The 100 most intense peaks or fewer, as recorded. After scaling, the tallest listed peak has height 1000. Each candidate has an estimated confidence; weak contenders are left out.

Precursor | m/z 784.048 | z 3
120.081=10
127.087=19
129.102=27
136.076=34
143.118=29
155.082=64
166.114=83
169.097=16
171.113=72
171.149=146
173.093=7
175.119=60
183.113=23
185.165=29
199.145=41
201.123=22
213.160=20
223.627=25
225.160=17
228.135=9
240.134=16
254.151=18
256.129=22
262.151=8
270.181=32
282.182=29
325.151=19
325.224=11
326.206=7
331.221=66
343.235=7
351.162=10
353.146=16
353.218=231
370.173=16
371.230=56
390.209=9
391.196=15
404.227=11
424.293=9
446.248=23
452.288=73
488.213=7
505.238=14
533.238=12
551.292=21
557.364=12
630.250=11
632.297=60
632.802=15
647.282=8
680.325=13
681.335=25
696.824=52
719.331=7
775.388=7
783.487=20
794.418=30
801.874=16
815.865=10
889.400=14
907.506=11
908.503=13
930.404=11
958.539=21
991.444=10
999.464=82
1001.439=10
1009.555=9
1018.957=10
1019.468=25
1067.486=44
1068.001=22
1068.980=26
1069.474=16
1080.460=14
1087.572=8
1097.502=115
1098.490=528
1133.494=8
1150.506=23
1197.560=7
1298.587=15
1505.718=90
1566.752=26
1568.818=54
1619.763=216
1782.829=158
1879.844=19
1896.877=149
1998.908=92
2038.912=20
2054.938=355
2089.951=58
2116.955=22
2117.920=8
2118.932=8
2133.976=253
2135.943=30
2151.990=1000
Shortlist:
* VVPGTNYNLEIQC(+57.02)GMIDDRR (almost certain, 99%)
Mods: carbamidomethylation on C13 | Molecular formula: C98H160N30O33S2 | Source protein: Sodium stibogluconate resistance protein (Tb07.27E10.660, Q57ZF5) | Protein positions: 374-393 | Measured neutral mass: 2349.122 Da | Stretches of unproven order: Q12-D17
Explained peaks: internal PG-CO 127.087 | immonium Y 136.076 | internal PG 155.082 | y2++ 166.114 | a2 171.149 | y1 175.119 | b2 199.145 | y3++ 223.627 | internal NL 228.135 | internal VPG 254.151 | internal PGT 256.129 | a4 325.224 | y2 331.221 | b4 353.218 | internal PGTN 370.173 | internal YNL 391.196 | y3 446.248 | internal NYNL 505.238 | internal PGTNY 533.238 | y10++ 632.297 | y10++ 13C 632.802 | internal PGTNYN 647.282 | y11++ 696.824 | y13-NH3++ 801.874 | y16++ 999.464 | y17-H2O++ 1018.957 | y17-NH3++ 1019.468 | y18-H2O++ 1067.486 | y9-NH3 1133.494 | y9 1150.506 | y12 1505.718 | y13 1619.763 | y14 1782.829 | y15-NH3 1879.844 | y15 1896.877 | y17 2054.938 | y18-H2O 2133.976 | y18 2151.990

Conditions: Sample from Trypanosoma brucei. The study asks which proteins lie close to the flagellar tip protein CARP3, which is needed for social motility and tsetse fly salivary gland colonization in Trypanosoma brucei. The sample: material: cells; time: bloodstream form. The proteins underwent trypsin digestion. Spectra were acquired on Q Exactive. Multiply charged fragments may be listed at their singly charged m/z, since the data were charge-deconvoluted.